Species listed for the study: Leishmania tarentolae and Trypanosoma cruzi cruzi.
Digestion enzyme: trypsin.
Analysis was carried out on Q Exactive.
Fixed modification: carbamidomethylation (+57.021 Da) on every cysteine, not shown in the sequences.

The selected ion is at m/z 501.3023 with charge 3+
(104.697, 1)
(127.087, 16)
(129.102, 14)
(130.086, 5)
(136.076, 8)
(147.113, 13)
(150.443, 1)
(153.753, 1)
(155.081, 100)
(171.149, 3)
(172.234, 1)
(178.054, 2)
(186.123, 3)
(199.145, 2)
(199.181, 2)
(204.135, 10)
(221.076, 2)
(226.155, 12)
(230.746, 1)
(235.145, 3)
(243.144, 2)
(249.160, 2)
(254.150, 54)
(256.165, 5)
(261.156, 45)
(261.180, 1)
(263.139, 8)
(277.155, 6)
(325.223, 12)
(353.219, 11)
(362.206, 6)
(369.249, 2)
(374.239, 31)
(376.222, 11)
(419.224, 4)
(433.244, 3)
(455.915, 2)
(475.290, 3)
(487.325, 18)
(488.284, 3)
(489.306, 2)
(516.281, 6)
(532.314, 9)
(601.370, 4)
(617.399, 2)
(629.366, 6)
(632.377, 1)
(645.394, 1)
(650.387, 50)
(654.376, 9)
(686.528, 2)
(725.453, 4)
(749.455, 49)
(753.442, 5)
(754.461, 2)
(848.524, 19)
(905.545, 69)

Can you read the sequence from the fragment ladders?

At charge 3+, a precursor m/z of 501.3023 gives a neutral mass of 1500.885 Da.

y series, read from the C-terminus, beginning at water plus a proton (19.018):
y1 147.113: +128.095 = K
y2 204.135: +57.022 = G
y3 261.156: +57.021 = G
y4 374.239: +113.083 = L/I
y5 487.325: +113.086 = L/I
y6 650.387: +163.062 = Y
y7 749.455: +99.068 = V
y8 848.524: +99.069 = V
y9 905.545: +57.021 = G
From the last y ion to the intact peptide (MH+): 596.35 = an unread stretch

From a start of one proton (1.007), the b ions read from the N-terminal end:
b? 654.376: +653.369 = an unread stretch
b? 753.442: +99.066 = V

From these steps alone: {596.35}GVVYLLGGK. Leu and Ile weigh the same, so both are written L.

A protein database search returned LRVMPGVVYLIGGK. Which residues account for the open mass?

596.35: LRVMP, 596.347 by calculation
The whole peptide comes to 1500.885 Da, against 1500.885 measured.

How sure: 99%
Peak labels: 127.09 [b2-NH3 2+], 129.10 [y1-H2O], 130.09 [y1-NH3], 136.08 [imm Y], 147.11 [y1], 155.08 [int PG], 171.15 [int VV-CO], 186.12 [y2-H2O], 199.15 [int VV], 204.14 [y2], 235.15 [int VY-CO], 243.14 [y3-H2O], 249.16 [int YL-CO], 254.15 [int PGV], 256.17 [int GVV], 261.16 [y3], 263.14 [int VY], 277.16 [int YL], 353.22 [int PGVV], 362.21 [int VVY], 374.24 [y4], 376.22 [int VYL], 475.29 [int VVYL], 487.33 [y5], 489.31 [int VYLI], 516.28 [int PGVVY], 629.37 [int PGVVYL], 650.39 [y6], 654.38 [b6], 725.45 [a7], 749.46 [y7], 753.44 [b7], 848.52 [y8], 905.55 [y9]